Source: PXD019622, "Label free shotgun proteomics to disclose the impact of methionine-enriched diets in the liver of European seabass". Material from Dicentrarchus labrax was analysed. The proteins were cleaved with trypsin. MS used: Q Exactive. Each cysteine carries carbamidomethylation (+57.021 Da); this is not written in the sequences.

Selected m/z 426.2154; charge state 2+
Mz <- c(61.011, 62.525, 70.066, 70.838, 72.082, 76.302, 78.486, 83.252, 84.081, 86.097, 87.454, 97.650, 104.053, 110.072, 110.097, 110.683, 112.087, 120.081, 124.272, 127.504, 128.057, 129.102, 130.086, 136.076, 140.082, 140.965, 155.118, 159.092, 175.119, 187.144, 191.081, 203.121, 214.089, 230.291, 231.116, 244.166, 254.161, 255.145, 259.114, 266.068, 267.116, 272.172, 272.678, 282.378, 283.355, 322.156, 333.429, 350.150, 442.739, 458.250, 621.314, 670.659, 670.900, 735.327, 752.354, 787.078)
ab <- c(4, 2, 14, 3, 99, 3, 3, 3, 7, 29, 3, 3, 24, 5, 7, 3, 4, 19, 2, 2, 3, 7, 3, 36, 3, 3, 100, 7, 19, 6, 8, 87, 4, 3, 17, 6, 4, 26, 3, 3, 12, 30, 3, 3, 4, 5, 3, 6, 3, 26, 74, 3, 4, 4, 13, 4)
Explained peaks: Imm-V at 72.082, a2 at 203.121, y6 at 621.314, Imm-M at 104.053, Imm-F at 120.081, y1 at 175.119, b2 at 231.116, Imm-R-NH3 at 112.087
Proposed peptide: MVGFGANR
Assignment confidence: long shot
Other contenders: none
Measured neutral mass: 850.416 Da